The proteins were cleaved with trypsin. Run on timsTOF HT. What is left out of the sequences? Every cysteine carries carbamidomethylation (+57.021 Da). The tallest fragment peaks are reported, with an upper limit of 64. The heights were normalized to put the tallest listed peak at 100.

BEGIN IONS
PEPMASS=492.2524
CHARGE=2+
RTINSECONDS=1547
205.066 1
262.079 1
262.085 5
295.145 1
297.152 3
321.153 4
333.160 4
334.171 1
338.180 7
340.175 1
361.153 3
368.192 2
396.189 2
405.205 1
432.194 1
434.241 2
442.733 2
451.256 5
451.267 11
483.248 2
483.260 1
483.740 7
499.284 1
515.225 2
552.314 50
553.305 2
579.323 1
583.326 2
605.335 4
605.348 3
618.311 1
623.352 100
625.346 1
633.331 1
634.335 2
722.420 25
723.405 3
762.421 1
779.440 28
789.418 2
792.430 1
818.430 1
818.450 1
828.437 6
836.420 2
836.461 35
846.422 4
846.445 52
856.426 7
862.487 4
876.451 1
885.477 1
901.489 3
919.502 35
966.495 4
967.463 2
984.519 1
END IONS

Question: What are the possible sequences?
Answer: M[Oxidation]GGVATIYR (very high)

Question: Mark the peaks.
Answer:
338.180,y2
451.267,y3
552.314,y4
623.352,y5
722.420,y6
779.440,y7
836.461,y8
205.066,b2
262.085,b3
361.153,b4
432.194,b5
321.153,y2-NH3
434.241,y3-NH3
605.335,y5-H2O
762.421,y7-NH3
818.450,y8-H2O
368.192,b5-CH4SO
515.225,b6-H2O
333.160,a4
483.248,prec-H2O++
483.740,prec-NH3++

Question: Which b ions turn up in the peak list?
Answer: b2, b3, b4 and b5.

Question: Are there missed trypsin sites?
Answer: Zero missed sites.